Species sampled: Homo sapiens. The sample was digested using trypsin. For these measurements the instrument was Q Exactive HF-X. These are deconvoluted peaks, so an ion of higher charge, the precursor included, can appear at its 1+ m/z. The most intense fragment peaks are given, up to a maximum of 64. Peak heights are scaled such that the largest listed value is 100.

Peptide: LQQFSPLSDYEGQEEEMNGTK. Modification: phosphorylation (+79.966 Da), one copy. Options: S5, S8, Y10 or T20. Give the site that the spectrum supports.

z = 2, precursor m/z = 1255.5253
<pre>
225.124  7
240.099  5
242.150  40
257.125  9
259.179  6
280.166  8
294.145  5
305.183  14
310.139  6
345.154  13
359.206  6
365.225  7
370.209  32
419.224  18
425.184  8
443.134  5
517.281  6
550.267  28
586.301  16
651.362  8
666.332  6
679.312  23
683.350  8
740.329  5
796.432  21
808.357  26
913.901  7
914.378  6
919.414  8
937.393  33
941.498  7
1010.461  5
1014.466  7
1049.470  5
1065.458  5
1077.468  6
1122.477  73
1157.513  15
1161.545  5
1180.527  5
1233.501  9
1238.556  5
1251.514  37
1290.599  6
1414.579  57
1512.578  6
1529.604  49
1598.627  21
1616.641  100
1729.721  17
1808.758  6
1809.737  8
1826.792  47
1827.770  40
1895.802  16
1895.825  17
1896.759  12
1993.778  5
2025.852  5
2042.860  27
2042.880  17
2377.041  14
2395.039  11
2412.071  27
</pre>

S5 carries the modification: LQQFS(ph)PLSDYEGQEEEMNGTK. With the modification on S5 there is a fit to y14 at 1616.641, y15 at 1729.721 and y16 at 1826.792; with it on S8 there is not. Agreement with y12 at 1414.579, y13 at 1529.604 and y14 at 1616.641 is found for S5 but not for Y10. The evidence from y10 at 1122.477, y12 at 1414.579 and y14 at 1616.641 fits S5 and not T20.

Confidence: 99%
Ions assigned: b2-NH3 225.124; b2 242.150; internal QQ 257.125; y3 305.183; b3 370.209; y4 419.224; internal QFS(ph) 443.134; b4 517.281; y5 550.267; b5-H3PO4 586.301; y6 679.312; b6-H3PO4 683.350; b7-H3PO4 796.432; y7 808.357; y16²⁺ 913.901; y8 937.393; y9 1065.458; y10 1122.477; b10-H3PO4 1161.545; y11-H2O 1233.501; y11 1251.514; b11-H3PO4 1290.599; y12 1414.579; y13-NH3 1512.578; y13 1529.604; y14-H2O 1598.627; y14 1616.641; y15 1729.721; y16-H2O 1808.758; y16-NH3 1809.737; y16 1826.792; y17-H3PO4 1895.802; y17 1993.778; y18-H3PO4 2042.860